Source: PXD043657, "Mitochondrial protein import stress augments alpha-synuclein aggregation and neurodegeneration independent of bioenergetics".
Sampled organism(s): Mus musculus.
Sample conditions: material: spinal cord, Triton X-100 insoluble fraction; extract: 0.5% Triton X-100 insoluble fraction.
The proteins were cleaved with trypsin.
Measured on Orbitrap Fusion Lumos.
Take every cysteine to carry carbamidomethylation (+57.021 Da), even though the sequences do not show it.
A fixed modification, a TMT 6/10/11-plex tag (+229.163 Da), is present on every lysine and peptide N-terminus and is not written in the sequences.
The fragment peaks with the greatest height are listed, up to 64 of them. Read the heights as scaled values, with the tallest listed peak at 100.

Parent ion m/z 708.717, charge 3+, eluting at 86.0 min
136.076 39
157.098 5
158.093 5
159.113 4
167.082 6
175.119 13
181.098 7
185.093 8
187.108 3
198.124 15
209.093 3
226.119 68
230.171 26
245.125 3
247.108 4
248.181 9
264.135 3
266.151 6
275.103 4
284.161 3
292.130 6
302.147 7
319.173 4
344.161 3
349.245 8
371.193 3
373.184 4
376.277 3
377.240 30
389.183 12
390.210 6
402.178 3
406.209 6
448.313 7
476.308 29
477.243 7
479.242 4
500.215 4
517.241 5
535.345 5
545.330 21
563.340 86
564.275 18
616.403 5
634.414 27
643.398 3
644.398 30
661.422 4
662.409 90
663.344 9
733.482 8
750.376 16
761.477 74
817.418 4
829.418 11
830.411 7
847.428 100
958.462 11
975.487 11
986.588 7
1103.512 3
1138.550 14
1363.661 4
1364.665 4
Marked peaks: y1 +R at 175.119, y3 +GS at 319.173, y4 +A at 390.210, y5 +S at 477.243, y6 +S at 564.275, y7 +V at 663.344, y8 +S at 750.376, y9 +P at 847.428, y10 +Q at 975.487, y11 +Y at 1138.550, y13 +PQ at 1363.661, b1 +F at 377.240, b2 +V at 476.308, b3 +S at 563.340, b4 +V at 662.409, b5 +V at 761.477, b7 +PQ at 986.588, y1-NH3 at 158.093, y2-NH3 at 245.125, y3-NH3 at 302.147, y4-NH3 at 373.184, y9-H2O at 829.418, y10-NH3 at 958.462, y10-H2O^2+ at 479.242, b3-H2O at 545.330, b4-H2O at 644.398, a1 at 349.245, a2 at 448.313, a3 at 535.345, a4 at 634.414, a5 at 733.482, internal PS-CO at 157.098, internal VS-CO at 159.113, internal PS-H2O at 167.082, internal PS at 185.093, internal VS at 187.108, internal PQ-CO at 198.124, internal PQ at 226.119, internal QY-CO at 264.135, internal PSV-H2O at 266.151, internal PSV at 284.161, internal QY at 292.130, internal PSVS at 371.193, internal PQY at 389.183, internal PQYQ at 517.241, Y immonium at 136.076, tag ion at 230.171, y13 isotope at 1364.665
Interpretation: FVSVVPQYQPSVSSAGSR
Posterior probability: 99%
Next best: none close
Matched intensity: 92%
Protein: Raftlin (Rftn1, Q6A0D4)
Order not fixed by the main ion series: P6-Q7, G16-S17